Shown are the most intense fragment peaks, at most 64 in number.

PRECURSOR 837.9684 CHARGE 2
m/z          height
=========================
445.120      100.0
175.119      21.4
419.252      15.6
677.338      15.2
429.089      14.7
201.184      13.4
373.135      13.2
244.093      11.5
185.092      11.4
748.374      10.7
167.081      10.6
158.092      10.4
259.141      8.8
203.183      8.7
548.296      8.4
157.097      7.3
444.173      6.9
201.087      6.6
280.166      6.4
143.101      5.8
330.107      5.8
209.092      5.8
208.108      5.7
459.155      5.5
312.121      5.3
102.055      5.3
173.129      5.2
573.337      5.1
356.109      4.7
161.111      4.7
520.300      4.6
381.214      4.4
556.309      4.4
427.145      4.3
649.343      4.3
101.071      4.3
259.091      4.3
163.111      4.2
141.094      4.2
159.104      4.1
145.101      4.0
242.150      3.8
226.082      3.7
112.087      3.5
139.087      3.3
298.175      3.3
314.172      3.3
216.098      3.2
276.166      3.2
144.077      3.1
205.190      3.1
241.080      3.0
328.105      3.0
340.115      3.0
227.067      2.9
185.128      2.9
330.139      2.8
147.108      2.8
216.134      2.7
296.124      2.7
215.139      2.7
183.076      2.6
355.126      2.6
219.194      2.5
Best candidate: [+304.2054]-NEEALLQPSLTR (0.99)
Share of listed intensity explained: 29%
Bond coverage: 7 of 11
Source protein: Syntaxin-17 (Stx17, Q9Z158)
Residues: 122-133
Measured neutral mass: 1673.922 Da
Assigned peaks:
* 101.071 = Q immonium
* 102.055 = E immonium
* 112.087 = R-NH3 immonium
* 158.092 = y1-NH3
* 175.119 = y1
* 259.141 = y2-NH3
* 276.166 = y2
* 280.166 = int PSL-H2O
* 298.175 = int PSL
* 314.172 = int EAL
* 419.252 = b1
* 520.300 = a2
* 548.296 = b2
* 556.309 = y5-NH3
* 573.337 = y5
* 649.343 = a3
* 677.338 = b3
* 748.374 = b4

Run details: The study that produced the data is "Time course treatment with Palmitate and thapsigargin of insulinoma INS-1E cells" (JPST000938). The material is from Rattus rattus. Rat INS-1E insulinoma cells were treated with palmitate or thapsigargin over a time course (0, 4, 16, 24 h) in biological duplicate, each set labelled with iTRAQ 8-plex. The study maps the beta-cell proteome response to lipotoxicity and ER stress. Recorded for this sample: material: INS-1E insulinoma cells; strain: INS-1E. Enzymatic digestion was performed using trypsin. Run on LTQ Orbitrap Velos, fragmented with HCD.